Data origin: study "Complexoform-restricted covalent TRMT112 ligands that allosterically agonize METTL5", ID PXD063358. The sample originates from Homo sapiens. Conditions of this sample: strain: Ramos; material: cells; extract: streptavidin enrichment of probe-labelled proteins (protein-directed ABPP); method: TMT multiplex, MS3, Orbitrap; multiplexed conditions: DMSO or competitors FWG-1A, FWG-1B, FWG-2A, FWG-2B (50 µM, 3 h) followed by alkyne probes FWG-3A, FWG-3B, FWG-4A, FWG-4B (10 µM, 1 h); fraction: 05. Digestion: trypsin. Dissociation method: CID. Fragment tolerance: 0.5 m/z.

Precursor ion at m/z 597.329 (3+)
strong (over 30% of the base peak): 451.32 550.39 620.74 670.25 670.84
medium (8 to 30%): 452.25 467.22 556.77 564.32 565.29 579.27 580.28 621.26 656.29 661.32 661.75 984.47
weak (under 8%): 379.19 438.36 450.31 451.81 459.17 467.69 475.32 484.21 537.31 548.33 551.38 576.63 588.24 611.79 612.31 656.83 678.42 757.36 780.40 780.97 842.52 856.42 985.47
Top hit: TEDIHLFQQQVK(+304.21)
Confidence: 0.99
Chemical formula: C74[13C]7H129N19[15N]2O24; Cleavages seen: 7 of 11; Protein: Uncharacterized protein C3orf38 (C3orf38, Q5JPI3); Location: 117-128; Organism: Homo sapiens; Measured neutral mass: 1788.965 Da; Order not shown by the fragments: T1-E2, D3-I4, H5-F7
Fragment matches: y_1 = 451.32; y_2 = 550.39; y_3 = 678.42; y_10^2 = 780.40; b_4 = 459.17; b_7 = 856.42; b_8 = 984.47; b_9^2 = 556.77; b_10^2 = 620.74; b_11^2 = 670.25; b_5-NH3 = 579.27; b_10-H2O^2 = 611.79; b_11-H2O^2 = 661.32; y_2+i = 551.38; b_5-NH3+i = 580.28; b_8+i = 985.47